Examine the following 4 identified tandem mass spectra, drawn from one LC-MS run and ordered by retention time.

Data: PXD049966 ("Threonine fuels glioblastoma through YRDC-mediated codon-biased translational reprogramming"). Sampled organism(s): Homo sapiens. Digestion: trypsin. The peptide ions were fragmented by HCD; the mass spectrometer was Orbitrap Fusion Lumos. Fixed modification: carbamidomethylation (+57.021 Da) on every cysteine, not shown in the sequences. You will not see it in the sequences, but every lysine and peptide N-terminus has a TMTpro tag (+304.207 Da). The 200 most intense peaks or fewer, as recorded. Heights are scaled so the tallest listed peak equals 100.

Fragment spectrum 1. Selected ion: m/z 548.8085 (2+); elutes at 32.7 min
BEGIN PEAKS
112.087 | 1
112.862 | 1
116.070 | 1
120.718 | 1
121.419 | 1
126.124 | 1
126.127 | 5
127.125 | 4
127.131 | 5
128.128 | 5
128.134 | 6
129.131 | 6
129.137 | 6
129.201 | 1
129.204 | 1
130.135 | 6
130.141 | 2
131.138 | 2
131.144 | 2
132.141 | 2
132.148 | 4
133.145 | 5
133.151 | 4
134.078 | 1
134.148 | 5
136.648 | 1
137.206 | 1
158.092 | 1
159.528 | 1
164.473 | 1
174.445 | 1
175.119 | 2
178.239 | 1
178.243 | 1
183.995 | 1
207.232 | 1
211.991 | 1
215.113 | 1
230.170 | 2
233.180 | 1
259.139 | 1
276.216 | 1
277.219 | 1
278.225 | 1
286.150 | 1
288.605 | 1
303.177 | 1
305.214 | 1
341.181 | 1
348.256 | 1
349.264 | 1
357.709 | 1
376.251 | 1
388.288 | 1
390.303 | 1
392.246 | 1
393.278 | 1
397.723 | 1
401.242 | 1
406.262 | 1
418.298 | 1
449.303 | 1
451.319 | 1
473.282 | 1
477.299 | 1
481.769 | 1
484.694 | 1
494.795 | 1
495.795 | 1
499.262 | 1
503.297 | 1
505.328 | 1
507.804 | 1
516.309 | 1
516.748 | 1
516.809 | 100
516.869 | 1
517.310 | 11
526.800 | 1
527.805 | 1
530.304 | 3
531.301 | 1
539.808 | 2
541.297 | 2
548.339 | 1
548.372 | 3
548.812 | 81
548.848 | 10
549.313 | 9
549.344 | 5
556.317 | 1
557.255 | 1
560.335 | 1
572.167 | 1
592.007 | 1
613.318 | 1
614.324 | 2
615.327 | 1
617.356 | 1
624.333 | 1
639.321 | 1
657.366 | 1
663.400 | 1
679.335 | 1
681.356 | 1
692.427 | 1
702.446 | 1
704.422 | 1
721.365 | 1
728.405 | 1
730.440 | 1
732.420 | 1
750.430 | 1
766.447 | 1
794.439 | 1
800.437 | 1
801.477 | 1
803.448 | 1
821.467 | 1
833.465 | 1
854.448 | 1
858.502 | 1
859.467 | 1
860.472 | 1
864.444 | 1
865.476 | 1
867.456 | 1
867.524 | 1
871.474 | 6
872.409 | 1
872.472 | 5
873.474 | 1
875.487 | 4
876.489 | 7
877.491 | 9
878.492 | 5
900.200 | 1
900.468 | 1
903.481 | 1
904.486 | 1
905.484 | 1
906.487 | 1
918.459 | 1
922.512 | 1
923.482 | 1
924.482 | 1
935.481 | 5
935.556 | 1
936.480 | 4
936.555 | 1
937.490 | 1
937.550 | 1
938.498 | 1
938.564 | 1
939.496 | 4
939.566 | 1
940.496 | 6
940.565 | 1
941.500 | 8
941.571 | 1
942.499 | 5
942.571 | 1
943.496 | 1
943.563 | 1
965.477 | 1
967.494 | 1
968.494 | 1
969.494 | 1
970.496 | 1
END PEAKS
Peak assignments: precursor-CH4SO²⁺ at 516.809, precursor²⁺ at 548.812, precursor-CH4SO²⁺ iso1 at 517.310, precursor²⁺ iso1 at 549.313, reporter ion at 130.135, reporter ion at 129.131, reporter ion at 129.137, reporter ion at 128.134, reporter ion at 134.148, reporter ion at 133.145, reporter ion at 126.127, reporter ion at 127.131, reporter ion at 128.128, reporter ion at 127.125, reporter ion at 132.148, reporter ion at 133.151, y1 at 175.119, reporter ion at 132.141, reporter ion at 131.144, reporter ion at 130.141, precursor-H2O²⁺ at 539.808, reporter ion at 131.138, b4 at 681.356, b6-CH4SO at 801.477, b4-CH4SO at 617.356, b1 at 376.251, y2-NH3 at 215.113, y1-NH3 at 158.092, y7-CH4SO at 657.366, b5-CH4SO at 730.440, b5 at 794.439, whole tag at 305.214, b7-H2O at 904.486, y3-NH3 at 286.150, b7-H2O iso1 at 905.484, b7 at 922.512, b7-H2O iso2 at 906.487, a2 at 449.303, y5 at 473.282, b7-CH4SO at 858.502, b6 at 865.476, y6-CH4SO at 556.317, y7 at 721.365, a1 at 348.256, b3 at 624.333, y3 at 303.177, b3-CH4SO at 560.335, a5 at 766.447, b2 at 477.299, reporter ion at 126.124, R-NH3 immonium at 112.087
Call: ATM(+15.99)GLAGR (90%)
Molecular formula: C39[13C]7H82N12[15N]2O14S
Theoretical neutral mass: 1095.6031 Da
Precursor mass error: -0.6 ppm
Share of listed intensity explained: 68%
Bond coverage: 7 of 7
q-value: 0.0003
From protein: Alpha-1,3/1,6-mannosyltransferase ALG2 (ALG2, Q9H553)
Location: 384-391
Taxon: Homo sapiens
Order not fixed by the main ion series: none
Probably mixed in: ISASSATR, charge 2, m/z 548.82; its peaks: b2 at 505.328, b4 at 663.400, y7 at 679.335, b5 at 750.430, b6 at 821.467

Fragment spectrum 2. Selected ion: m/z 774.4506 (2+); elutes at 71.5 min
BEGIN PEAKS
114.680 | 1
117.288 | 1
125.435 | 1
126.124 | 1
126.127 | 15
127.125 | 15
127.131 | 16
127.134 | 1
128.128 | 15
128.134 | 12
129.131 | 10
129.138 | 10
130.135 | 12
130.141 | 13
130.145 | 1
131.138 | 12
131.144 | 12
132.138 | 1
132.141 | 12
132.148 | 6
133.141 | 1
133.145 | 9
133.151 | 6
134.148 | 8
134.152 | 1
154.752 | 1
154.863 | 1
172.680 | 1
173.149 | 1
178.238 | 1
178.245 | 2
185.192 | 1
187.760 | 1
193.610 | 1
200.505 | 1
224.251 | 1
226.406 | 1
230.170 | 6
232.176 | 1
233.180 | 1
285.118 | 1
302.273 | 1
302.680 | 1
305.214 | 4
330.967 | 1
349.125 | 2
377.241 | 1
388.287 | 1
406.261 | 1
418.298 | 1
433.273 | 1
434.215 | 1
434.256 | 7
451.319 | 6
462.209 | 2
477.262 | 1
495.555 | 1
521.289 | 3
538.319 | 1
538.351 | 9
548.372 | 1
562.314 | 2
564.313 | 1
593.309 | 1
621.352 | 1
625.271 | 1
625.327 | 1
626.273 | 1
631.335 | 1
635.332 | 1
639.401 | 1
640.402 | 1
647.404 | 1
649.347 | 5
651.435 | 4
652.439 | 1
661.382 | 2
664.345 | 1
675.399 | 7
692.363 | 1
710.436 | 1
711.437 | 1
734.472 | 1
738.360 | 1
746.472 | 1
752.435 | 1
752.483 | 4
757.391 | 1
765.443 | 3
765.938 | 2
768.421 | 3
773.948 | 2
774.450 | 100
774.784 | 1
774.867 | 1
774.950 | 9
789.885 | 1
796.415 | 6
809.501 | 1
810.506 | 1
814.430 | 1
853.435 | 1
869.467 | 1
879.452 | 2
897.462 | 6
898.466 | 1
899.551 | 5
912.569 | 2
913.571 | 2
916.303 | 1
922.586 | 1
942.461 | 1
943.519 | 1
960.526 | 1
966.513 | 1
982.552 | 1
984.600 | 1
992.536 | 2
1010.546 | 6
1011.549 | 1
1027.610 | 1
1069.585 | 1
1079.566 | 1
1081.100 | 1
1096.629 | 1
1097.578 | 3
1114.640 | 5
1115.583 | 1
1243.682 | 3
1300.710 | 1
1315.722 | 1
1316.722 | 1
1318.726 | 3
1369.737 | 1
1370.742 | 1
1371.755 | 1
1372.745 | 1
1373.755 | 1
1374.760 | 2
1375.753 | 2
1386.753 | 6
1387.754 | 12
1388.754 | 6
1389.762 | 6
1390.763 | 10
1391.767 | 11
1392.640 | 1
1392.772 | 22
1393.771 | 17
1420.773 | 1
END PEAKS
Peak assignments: precursor²⁺ at 774.450, reporter ion at 127.131, reporter ion at 127.125, reporter ion at 126.127, reporter ion at 128.128, reporter ion at 130.141, reporter ion at 131.138, reporter ion at 130.135, reporter ion at 132.141, reporter ion at 128.134, reporter ion at 131.144, reporter ion at 129.131, reporter ion at 129.138, y2 at 538.351, precursor²⁺ iso1 at 774.950, reporter ion at 133.145, reporter ion at 134.148, b1 at 434.256, b6 at 1010.546, b4 at 796.415, y1 at 451.319, b5 at 897.462, reporter ion at 133.151, reporter ion at 132.148, y7 at 1114.640, y5 at 899.551, b3 at 649.347, y4 at 752.483, whole tag at 305.214, y3 at 651.435, b7 at 1097.578, precursor-H2O²⁺ at 765.443, a4 at 768.421, b2 at 521.289, b6-H2O at 992.536, b5-H2O at 879.452, a1 at 406.261, a3 at 621.352, b7-H2O at 1079.566, a5 at 869.467, y6 at 1027.610, b3-H2O at 631.335, a7 at 1069.585, reporter ion at 132.138, reporter ion at 133.141, y7-H2O at 1096.629, a6 at 982.552, b5 iso1 at 898.466, reporter ion at 126.124, b6 iso1 at 1011.549, y4-H2O at 734.472, y3 iso1 at 652.439, reporter ion at 134.152, reporter ion at 127.134, reporter ion at 130.145
Call: ESQFTLSK (99%)
Molecular formula: C57[13C]14H116N12[15N]4O21
Theoretical neutral mass: 1546.8852 Da
Precursor mass error: +0.9 ppm
Share of listed intensity explained: 68%
Bond coverage: 7 of 7
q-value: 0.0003
From protein: General transcription factor IIH subunit 3 (GTF2H3, Q13889)
Location: 29-36
Taxon: Homo sapiens
Order not fixed by the main ion series: none

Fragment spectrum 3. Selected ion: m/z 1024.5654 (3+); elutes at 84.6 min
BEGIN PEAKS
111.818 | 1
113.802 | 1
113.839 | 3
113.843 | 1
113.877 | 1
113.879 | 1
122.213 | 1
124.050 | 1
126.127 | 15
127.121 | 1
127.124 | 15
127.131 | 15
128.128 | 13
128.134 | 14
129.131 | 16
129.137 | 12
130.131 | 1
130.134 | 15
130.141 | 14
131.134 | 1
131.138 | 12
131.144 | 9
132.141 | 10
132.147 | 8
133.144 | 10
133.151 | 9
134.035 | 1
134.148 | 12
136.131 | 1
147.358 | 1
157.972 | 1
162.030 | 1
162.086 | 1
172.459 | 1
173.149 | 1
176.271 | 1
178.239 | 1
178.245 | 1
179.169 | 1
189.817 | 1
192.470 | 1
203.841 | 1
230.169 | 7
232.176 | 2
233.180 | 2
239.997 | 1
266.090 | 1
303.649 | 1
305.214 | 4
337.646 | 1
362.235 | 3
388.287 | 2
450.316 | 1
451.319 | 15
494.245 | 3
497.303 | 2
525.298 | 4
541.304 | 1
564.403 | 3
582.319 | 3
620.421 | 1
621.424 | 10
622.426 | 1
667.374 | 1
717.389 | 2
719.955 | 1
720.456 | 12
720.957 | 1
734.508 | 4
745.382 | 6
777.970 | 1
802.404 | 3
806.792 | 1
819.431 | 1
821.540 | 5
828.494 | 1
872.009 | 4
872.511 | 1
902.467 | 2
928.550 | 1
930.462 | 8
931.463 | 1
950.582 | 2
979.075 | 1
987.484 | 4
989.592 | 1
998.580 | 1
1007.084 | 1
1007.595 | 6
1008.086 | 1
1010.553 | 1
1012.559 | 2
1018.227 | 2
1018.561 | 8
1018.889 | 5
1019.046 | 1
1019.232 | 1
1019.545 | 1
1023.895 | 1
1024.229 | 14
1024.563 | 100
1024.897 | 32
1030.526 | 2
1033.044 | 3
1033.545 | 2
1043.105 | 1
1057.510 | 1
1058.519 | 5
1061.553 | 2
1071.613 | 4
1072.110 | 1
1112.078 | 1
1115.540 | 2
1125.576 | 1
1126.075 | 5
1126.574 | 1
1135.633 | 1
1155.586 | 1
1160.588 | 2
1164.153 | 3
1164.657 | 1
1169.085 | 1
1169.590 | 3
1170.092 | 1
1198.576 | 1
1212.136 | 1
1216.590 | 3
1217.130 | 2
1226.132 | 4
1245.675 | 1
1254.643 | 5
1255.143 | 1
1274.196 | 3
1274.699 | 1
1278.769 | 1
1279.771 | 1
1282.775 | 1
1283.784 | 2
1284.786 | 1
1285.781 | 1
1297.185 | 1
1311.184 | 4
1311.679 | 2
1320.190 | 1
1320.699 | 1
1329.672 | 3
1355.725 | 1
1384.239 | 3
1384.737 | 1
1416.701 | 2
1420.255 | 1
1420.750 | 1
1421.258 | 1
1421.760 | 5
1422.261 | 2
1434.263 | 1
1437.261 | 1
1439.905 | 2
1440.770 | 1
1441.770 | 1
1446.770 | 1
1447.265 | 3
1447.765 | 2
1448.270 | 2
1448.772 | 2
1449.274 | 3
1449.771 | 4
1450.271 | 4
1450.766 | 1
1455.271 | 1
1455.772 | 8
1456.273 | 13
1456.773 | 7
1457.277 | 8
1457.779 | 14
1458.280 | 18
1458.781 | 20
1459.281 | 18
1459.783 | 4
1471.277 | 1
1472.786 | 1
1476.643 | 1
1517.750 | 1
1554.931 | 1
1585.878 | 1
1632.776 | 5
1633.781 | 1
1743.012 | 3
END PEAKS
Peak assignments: precursor³⁺ at 1024.563, precursor³⁺ iso1 at 1024.897, reporter ion at 129.131, reporter ion at 127.124, reporter ion at 130.134, reporter ion at 127.131, reporter ion at 126.127, y1 at 451.319, reporter ion at 128.134, reporter ion at 130.141, reporter ion at 128.128, reporter ion at 134.148, reporter ion at 129.137, y8²⁺ at 720.456, reporter ion at 131.138, reporter ion at 133.144, reporter ion at 132.141, y3 at 621.424, reporter ion at 131.144, reporter ion at 133.151, precursor-H2O³⁺ at 1018.561, reporter ion at 132.147, b6 at 930.462, y7 at 1007.595, b4 at 745.382, y5 at 821.540, precursor-H2O³⁺ iso1 at 1018.889, b8 at 1058.519, b20²⁺ at 1254.643, b14 at 1632.776, b17²⁺ at 1126.075, b19²⁺ at 1226.132, y16²⁺ at 1071.613, b2 at 525.298, y4 at 734.508, b21²⁺ at 1311.184, whole tag at 305.214, b7 at 987.484, y11²⁺ at 872.009, b15²⁺ at 1033.044, b1 at 362.235, b18²⁺ at 1169.590, y18²⁺ at 1164.153, b10 at 1216.590, b5 at 802.404, y2 at 564.403, b3 at 582.319, b11 at 1329.672, y11 at 1743.012, y20²⁺ at 1274.196, a4 at 717.389, b9 at 1115.540, b16²⁺ at 1061.553, a2 at 497.303, b12 at 1416.701, a6 at 902.467, b21²⁺ iso1 at 1311.679, y8 at 1439.905, a8 at 1030.526, b18-H2O²⁺ at 1160.588, y6 at 950.582, b19-H2O²⁺ at 1217.130, b15²⁺ iso1 at 1033.545, y12²⁺ at 928.550, b14 iso1 at 1633.781, b18²⁺ iso1 at 1170.092, y8²⁺ iso1 at 720.957, y10²⁺ at 828.494, y20²⁺ iso1 at 1274.699, y7-H2O at 989.592, y16²⁺ iso1 at 1072.110, y18²⁺ iso1 at 1164.657, y9²⁺ at 777.970, y21²⁺ at 1355.725, y13²⁺ at 979.075, b6 iso1 at 931.463, b10-H2O at 1198.576, y11²⁺ iso1 at 872.511, b17²⁺ iso1 at 1126.574, b20²⁺ iso1 at 1255.143, y9 at 1554.931, b13 at 1517.750, reporter ion at 127.121, y15²⁺ at 1043.105, y19²⁺ at 1245.675, precursor-H2O³⁺ iso2 at 1019.232, y14-H2O²⁺ at 998.580, reporter ion at 131.134, y3 iso1 at 622.426, reporter ion at 130.131
Call: GYGYGQGAGTLSTDKGESLGIK (99%)
Molecular formula: C117[13C]21H222N28[15N]6O43
Theoretical neutral mass: 3070.6757 Da
Precursor mass error: -0.4 ppm
Share of listed intensity explained: 70%
Bond coverage: 21 of 21
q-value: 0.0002
From protein: Cysteine and glycine-rich protein 1 (CSRP1, P21291)
Location: 70-91
Taxon: Homo sapiens
Order not fixed by the main ion series: none

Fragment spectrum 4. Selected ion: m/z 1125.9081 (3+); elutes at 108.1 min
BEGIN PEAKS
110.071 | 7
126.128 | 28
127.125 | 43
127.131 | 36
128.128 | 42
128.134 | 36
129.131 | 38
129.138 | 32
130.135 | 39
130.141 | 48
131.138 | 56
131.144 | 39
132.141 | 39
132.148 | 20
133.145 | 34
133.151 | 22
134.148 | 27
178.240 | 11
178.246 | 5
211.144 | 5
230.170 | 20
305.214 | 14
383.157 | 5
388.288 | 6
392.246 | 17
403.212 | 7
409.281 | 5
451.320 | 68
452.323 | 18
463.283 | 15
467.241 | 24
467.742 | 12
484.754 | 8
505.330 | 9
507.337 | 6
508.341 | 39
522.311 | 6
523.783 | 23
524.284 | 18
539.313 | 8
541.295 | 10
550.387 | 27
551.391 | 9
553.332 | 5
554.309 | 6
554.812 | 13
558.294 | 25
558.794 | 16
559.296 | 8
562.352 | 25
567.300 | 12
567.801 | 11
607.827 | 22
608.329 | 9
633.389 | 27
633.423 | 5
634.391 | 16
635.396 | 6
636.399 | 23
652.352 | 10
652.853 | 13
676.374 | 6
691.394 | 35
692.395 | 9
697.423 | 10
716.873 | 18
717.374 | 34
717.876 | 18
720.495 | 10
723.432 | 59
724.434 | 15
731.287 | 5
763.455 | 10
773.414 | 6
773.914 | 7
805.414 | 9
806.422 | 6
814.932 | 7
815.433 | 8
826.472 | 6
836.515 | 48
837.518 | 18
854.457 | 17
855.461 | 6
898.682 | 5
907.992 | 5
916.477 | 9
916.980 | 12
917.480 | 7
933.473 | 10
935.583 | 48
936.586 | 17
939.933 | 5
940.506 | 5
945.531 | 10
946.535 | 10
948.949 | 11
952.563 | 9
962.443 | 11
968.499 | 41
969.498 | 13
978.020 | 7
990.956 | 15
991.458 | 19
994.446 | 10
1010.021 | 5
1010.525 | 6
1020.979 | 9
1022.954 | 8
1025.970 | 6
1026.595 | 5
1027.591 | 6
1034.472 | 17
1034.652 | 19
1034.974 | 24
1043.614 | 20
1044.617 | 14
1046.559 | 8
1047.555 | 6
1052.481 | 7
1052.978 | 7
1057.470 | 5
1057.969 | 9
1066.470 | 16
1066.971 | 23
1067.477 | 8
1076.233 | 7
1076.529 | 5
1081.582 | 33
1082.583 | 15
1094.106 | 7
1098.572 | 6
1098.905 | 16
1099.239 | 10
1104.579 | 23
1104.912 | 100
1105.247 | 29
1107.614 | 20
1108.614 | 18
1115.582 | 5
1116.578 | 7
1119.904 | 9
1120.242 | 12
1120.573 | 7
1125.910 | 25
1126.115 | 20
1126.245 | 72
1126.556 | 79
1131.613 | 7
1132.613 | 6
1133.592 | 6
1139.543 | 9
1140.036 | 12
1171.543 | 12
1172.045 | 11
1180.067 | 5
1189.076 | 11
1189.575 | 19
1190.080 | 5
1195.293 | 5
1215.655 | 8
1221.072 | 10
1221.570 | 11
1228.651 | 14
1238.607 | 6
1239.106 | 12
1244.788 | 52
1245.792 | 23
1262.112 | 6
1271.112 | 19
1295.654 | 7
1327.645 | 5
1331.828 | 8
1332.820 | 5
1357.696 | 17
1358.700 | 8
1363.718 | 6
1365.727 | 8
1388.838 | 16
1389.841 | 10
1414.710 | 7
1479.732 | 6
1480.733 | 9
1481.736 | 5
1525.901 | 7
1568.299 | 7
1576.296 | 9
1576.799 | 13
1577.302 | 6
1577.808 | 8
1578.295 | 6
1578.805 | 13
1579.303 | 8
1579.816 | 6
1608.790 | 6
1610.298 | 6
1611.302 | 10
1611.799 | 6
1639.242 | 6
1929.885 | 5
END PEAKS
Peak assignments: precursor³⁺ iso1 at 1126.245, y1 at 451.320, y4 at 723.432, reporter ion at 131.138, y9 at 1244.788, y5 at 836.515, y6 at 935.583, reporter ion at 130.141, reporter ion at 127.125, reporter ion at 128.128, b6 at 968.499, y2 at 508.341, reporter ion at 131.144, reporter ion at 130.135, reporter ion at 132.141, reporter ion at 129.131, reporter ion at 127.131, reporter ion at 128.134, b4 at 691.394, reporter ion at 133.145, b7 at 1081.582, reporter ion at 129.138, reporter ion at 126.128, reporter ion at 134.148, precursor³⁺ at 1125.910, b3 at 562.352, y3 at 636.399, y9 iso1 at 1245.792, precursor-CH4SO³⁺ at 1104.579, b16²⁺ iso1 at 1066.971, reporter ion at 133.151, reporter ion at 132.148, y7 at 1034.652, y1 iso1 at 452.323, y5 iso1 at 837.518, b1 at 392.246, b9 at 1357.696, b5 at 854.457, y6 iso1 at 936.586, b16²⁺ at 1066.470, y11 at 1388.838, b2 at 463.283, y4 iso1 at 724.434, b7 iso1 at 1082.583, b8 at 1228.651, whole tag at 305.214, b6 iso1 at 969.498, precursor-H2O³⁺ iso1 at 1120.242, b18²⁺ at 1171.543, b18²⁺ iso1 at 1172.045, b19²⁺ iso1 at 1221.570, b19²⁺ at 1221.072, y11 iso1 at 1389.841, b14²⁺ at 994.446, y12²⁺ at 763.455, precursor-H2O³⁺ at 1119.904, b16-H2O²⁺ iso1 at 1057.969, b4 iso1 at 692.395, b15²⁺ at 1022.954, b16²⁺ iso2 at 1067.477, b9 iso1 at 1358.700, y10 at 1331.828, b10 at 1414.710, y12 at 1525.901, H immonium at 110.071, y16-CH4SO²⁺ at 978.020, precursor-H2O³⁺ iso2 at 1120.573, y16²⁺ iso1 at 1010.525, b5 iso1 at 855.461, y10 iso1 at 1332.820, y14²⁺ at 907.992, internal-PL at 211.144, a6 at 940.506, internal-PLVV at 409.281, y16²⁺ at 1010.021, b16-H2O²⁺ at 1057.470
Call: SAVEYNIFEGM(+15.99)ECHGSPLVVISQGK (99%)
Molecular formula: C136[13C]14H237N33[15N]4O46S2
Theoretical neutral mass: 3374.7136 Da
Precursor mass error: -3.3 ppm
Share of listed intensity explained: 54%
Bond coverage: 22 of 24
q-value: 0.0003
From protein: Dihydropyrimidinase-related protein 1 (CRMP1, Q14194)
Location: 427-451
Taxon: Homo sapiens
Order not fixed by the main ion series: E12-C13, P17-L18